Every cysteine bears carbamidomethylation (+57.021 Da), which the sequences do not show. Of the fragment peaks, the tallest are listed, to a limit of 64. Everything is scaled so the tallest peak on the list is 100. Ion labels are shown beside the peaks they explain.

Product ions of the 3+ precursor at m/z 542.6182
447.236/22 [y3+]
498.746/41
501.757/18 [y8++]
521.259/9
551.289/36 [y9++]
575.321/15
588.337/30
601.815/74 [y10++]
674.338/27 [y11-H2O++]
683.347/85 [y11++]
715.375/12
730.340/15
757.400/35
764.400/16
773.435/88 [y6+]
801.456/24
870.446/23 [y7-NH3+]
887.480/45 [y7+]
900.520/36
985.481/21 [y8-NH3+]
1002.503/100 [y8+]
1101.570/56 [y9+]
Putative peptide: IFYTVDNPTKNWK (confidence 0.99)
Mods: none | Formula: C77H112N18O21 | Calculated mass: 1624.8249 Da | Precursor error: +4.8 ppm | Matched intensity: 72% | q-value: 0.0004 | Protein's organism: Arabidopsis thaliana | Neutral mass: 1624.833 Da | Residues whose order the peaks leave open: I1-F2, P8-K10, N11-K13

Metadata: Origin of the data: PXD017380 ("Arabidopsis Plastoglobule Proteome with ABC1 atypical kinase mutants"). The sample was sourced from Arabidopsis thaliana. Sample conditions: strain: Col-0; time: 2.5 weeks growth; medium: soil, 16 hour photoperiod. The proteins underwent trypsin digestion. The peptides were measured on Q Exactive.